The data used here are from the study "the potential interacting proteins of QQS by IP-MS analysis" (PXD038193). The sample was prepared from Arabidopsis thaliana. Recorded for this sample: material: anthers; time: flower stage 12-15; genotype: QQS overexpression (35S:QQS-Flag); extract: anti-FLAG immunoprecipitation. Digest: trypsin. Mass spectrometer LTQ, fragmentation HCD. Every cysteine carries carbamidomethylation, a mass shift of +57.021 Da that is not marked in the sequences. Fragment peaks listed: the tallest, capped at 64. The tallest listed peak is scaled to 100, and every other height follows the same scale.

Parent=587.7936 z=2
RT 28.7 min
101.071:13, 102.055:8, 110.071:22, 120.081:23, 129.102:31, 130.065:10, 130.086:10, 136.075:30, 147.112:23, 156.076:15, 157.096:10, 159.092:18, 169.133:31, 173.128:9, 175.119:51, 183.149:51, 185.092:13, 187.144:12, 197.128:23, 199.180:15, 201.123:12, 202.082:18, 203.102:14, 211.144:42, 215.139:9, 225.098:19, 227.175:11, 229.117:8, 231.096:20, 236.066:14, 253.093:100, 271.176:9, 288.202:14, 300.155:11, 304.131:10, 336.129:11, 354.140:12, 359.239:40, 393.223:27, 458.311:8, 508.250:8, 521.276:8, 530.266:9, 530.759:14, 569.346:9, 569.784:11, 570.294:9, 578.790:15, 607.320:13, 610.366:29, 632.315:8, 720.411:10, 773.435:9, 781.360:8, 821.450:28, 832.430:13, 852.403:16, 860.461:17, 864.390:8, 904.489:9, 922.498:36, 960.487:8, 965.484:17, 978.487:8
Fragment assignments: 110.07 (immonium H), 120.08 (immonium F), 175.12 (y1), 225.10 (a2), 253.09 (b2), 336.13 (b3-H2O), 354.14 (b3), 393.22 (y3), 508.25 (y4), 521.28 (y9-H2O^2), 578.79 (precursor-H2O^2), 607.32 (y5), 821.45 (y7), 904.49 (y8-H2O), 922.50 (y8)
Best hit: DHTTLVDAFR
Confidence: 99%
Next best: none found
Mods: none; Calculated mass: 1173.5778 Da; Precursor mass error: -4.4 ppm; Bond coverage: 6 of 9; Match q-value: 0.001; Precursor neutral mass: 1173.573 Da; Residues whose order the peaks leave open: D1-H2, T4-L5, A8-F9